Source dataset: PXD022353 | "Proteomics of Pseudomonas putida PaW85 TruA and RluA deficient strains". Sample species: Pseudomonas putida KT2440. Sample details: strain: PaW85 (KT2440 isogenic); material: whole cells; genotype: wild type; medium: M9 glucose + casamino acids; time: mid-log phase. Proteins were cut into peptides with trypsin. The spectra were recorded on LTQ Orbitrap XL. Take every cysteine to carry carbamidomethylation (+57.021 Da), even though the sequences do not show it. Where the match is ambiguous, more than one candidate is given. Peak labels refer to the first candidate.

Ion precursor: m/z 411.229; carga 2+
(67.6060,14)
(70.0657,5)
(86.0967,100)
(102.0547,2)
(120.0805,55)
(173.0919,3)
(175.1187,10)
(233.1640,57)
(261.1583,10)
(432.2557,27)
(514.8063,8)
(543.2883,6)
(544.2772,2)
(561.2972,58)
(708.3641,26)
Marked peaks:
m/z 86.0967: imm(L/I)
m/z 102.0547: imm(E)
m/z 120.0805: imm(F)
m/z 175.1187: y1
m/z 233.1640: a2
m/z 261.1583: b2
m/z 432.2557: y4
m/z 543.2883: y5-H2O
m/z 561.2972: y5
m/z 708.3641: y6
Ranking:
1. LFESGLR: 98%
PTMs: none | Intensity explained: 92% | Protein: Phenylalanine--tRNA ligase beta subunit (pheT, Q88K22) | Position in protein: 570-576 | Species: Pseudomonas putida | Order taken from the database: S4-L6